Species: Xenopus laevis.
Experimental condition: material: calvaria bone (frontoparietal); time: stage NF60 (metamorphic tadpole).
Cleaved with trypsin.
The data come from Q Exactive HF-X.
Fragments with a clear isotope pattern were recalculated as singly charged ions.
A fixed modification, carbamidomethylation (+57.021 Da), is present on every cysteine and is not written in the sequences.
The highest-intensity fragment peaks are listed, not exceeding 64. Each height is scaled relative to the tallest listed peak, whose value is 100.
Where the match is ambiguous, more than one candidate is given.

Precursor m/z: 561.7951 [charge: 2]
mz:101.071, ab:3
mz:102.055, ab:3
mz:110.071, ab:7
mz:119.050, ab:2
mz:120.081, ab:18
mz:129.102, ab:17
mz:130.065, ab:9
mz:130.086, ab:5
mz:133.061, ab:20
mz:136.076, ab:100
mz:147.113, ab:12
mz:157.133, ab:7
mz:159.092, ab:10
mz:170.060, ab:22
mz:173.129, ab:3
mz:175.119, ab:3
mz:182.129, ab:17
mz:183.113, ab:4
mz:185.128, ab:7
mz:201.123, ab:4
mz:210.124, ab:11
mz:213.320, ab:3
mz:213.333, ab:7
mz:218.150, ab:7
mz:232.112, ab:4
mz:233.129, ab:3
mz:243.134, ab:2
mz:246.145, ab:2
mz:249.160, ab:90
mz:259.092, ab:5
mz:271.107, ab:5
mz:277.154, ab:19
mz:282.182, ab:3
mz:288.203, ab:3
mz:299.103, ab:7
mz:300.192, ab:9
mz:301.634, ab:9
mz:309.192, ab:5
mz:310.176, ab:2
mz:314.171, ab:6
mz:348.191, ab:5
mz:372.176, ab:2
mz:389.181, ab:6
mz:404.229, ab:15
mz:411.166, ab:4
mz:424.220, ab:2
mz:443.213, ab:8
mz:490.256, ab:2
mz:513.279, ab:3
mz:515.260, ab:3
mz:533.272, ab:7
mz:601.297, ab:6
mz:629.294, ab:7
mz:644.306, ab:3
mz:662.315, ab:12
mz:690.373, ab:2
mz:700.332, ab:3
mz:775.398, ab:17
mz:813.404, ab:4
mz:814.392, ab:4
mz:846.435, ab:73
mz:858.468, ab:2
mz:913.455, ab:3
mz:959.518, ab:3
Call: YIALEEWAK (prob. 99%)
Mods: none
Molecular formula: C54H79N11O15
Precursor mass error: -0.1 ppm
Intensity explained: 66%
Precursor neutral mass: 1121.576 Da
Stretches of unproven order: none
Fragment matches: imm(E) = 102.06; y1-H2O = 129.10; y1-NH3 = 130.09; imm(Y) = 136.08; y1 = 147.11; int. IA-CO = 157.13; imm(W) = 159.09; int. IA = 185.13; y2-NH3 = 201.12; y2 = 218.15; int. LE = 243.13; a2 = 249.16; int. EE = 259.09; b2 = 277.15; int. ALE = 314.17; b3 = 348.19; int. LEE = 372.18; y3 = 404.23; int. ALEE = 443.21; y4-H2O = 515.26; y4 = 533.27; y5-H2O = 644.31; y5 = 662.32; y6 = 775.40; y7 = 846.44; y8 = 959.52